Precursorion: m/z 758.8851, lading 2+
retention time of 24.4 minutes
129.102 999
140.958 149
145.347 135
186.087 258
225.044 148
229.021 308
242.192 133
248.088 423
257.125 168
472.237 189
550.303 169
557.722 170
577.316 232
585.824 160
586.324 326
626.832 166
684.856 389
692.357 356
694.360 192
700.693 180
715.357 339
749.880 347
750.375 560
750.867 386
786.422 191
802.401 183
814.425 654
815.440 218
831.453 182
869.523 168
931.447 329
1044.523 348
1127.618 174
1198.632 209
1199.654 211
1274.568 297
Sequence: KSQELEVKNAAAND
Certainty: 0.99
PTMs: none | Molecular formula: C62H105N19O25 | Precursor error: +1.8 ppm | Share of listed intensity explained: 48% | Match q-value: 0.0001
Peaks accounted for:
129.102 999 <n/a>
140.958 149 <n/a>
145.347 135 <n/a>
186.087 258 <internal NA>
225.044 148 <n/a>
229.021 308 <n/a>
242.192 133 <n/a>
248.088 423 <y2>
257.125 168 <internal NAA>
472.237 189 <n/a>
550.303 169 <n/a>
557.722 170 <n/a>
577.316 232 <n/a>
585.824 160 <n/a>
586.324 326 <b5>
626.832 166 <b12-NH3++>
684.856 389 <n/a>
692.357 356 <b13++>
694.360 192 <n/a>
700.693 180 <n/a>
715.357 339 <b6>
749.880 347 <parent-H2O++>
750.375 560 <parent-NH3++>
750.867 386 <n/a>
786.422 191 <n/a>
802.401 183 <y8>
814.425 654 <b7>
815.440 218 <n/a>
831.453 182 <n/a>
869.523 168 <n/a>
931.447 329 <y9>
1044.523 348 <y10>
1127.618 174 <b10>
1198.632 209 <b11>
1199.654 211 <n/a>
1274.568 297 <n/a>

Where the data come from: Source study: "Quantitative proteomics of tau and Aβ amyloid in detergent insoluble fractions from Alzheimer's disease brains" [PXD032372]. Sampled organism(s): Homo sapiens. Sample details: material: frontal cortex; clinical group: Alzheimer's disease. Proteolysis: Lys-N. Fragmentation was carried out by HCD, with Orbitrap Eclipse as the instrument.